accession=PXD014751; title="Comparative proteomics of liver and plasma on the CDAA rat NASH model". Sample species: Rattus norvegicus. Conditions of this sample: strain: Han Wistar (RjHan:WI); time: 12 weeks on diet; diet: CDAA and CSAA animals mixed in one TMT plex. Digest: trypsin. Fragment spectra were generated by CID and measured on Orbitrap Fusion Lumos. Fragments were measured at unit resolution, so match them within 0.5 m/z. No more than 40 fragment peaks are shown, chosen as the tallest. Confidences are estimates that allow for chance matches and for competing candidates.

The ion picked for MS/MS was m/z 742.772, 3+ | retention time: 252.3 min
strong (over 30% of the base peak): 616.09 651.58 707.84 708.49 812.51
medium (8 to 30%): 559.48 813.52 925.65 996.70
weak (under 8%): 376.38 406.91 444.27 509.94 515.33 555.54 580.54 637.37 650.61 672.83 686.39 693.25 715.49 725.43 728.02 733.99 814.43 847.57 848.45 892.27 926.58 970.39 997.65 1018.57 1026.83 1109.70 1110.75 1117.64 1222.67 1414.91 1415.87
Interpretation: (tmt)-VAAFDLDGVLALPSIAGVLR (probable)
Modifications: a TMT 6/10/11-plex tag on the N-terminus | Elemental formula: C100[13C]4H173N24[15N]O28 | Monoisotopic mass: 2225.2986 Da | Matched intensity: 85% | Source protein: Bifunctional epoxide hydrolase 2 (Ephx2, P80299) | Position in protein: 5-24 | Organism: Rattus norvegicus | Residues whose order the peaks leave open: V1-G8, P13-I15, G17-V18, L19-R20
Fragment assignments: 444.27 is y4 | 515.33 is y5 | 812.51 is y8 | 925.65 is y9 | 996.70 is y10 | 1109.70 is y11 | 555.54 is y11²⁺ | 1018.57 is b8 | 509.94 is b8²⁺ | 1117.64 is b9 | 559.48 is b9²⁺ | 616.09 is b10²⁺ | 651.58 is b11²⁺ | 1414.91 is b12 | 707.84 is b12²⁺ | 892.27 is b16²⁺ | 970.39 is b18²⁺ | 847.57 is b15-H2O²⁺ | 813.52 is y8 M+1 | 926.58 is y9 M+1 | 997.65 is y10 M+1 | 1110.75 is y11 M+1 | 1415.87 is b12 M+1